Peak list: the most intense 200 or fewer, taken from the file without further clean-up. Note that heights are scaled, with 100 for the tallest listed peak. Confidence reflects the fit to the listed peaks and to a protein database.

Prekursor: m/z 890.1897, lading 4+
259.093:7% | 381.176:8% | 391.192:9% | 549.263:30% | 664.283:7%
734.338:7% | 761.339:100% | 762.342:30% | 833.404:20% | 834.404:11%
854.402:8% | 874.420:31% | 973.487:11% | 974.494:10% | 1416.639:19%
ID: GLAYEAEVPVNWVEELGTAIANEEVLPDGTSER, 90%
Formula: C156H241N39O56
Calculated mass: 3556.7209 Da
Share of listed intensity explained: 97%
Backbone bonds with an ion: 9 of 32
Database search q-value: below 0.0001
Source protein: Leucine--tRNA ligase (leuS, Q8DS85)
Residues the ladder does not order: G1-E7, P9-I20, A21-E24, G29-T30, S31-R33
Peaks accounted for:
761.339,y7
874.420,y8
762.342,y7 isotope
549.263,y5
833.404,b8
1416.639,y13
834.404,b8 isotope
973.487,y9
974.494,y9 isotope
391.192,y3
381.176,y7(2+)
259.093,int. EE
664.283,y6
734.338,b7

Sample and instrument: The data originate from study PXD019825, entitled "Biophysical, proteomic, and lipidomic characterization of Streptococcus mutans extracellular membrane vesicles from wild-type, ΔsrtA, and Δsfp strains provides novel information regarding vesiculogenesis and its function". Taxon: Streptococcus mutans serotype C. The sample: material: cytoplasmic membrane; medium: Terleckyj defined medium; genotype: srtA deletion. Cleaved with trypsin. Spectra were acquired on Q Exactive HF.